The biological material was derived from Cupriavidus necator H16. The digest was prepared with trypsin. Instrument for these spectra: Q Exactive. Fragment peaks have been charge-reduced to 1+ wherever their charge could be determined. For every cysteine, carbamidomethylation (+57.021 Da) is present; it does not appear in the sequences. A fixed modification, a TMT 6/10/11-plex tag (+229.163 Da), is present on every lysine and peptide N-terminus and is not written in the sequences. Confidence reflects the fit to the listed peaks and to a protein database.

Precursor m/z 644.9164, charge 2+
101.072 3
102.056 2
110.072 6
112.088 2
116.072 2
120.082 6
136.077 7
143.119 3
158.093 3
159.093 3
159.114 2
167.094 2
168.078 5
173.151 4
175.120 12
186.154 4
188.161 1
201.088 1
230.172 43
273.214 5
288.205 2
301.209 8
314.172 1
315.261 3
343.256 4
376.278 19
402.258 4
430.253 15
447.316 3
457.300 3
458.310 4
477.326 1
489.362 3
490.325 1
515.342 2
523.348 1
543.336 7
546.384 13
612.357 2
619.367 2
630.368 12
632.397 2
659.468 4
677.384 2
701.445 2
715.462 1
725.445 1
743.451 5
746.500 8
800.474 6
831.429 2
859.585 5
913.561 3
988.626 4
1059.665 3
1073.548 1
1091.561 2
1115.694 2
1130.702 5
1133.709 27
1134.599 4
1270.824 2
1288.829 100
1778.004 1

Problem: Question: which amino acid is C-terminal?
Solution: K, lysine.

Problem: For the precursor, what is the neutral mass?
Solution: 1287.818 Da = 2 × (m/z − 1.00728).

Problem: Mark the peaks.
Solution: {"376.28": "y1 +K", "489.36": "y2 +L", "546.38": "y3 +G", "659.47": "y4 +I", "746.50": "y5 +S", "859.59": "y6 +L", "988.63": "y7 +Q[Deamidated]", "301.21": "b1 +A", "430.25": "b2 +Q[Deamidated]", "543.34": "b3 +L", "630.37": "b4 +S", "743.45": "b5 +I", "800.47": "b6 +G", "913.56": "b7 +L", "612.36": "b4-H2O", "725.45": "b5-H2O", "273.21": "a1", "402.26": "a2", "515.34": "a3", "715.46": "a5", "1288.83": "parent", "230.17": "tag ion"}

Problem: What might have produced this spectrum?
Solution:
1. AQ[Deamidated]LSIGLK (very high)

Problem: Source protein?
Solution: Small ribosomal subunit protein uS8 (rpsH, Q0K633), residues 58 to 65.

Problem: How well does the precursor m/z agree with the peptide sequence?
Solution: Compared with the calculated m/z (644.9157), the error amounts to +1.1 ppm.

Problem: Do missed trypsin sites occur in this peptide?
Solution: No site was missed.

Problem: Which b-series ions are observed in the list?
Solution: b1, b2, b3, b4, b5, b6 and b7.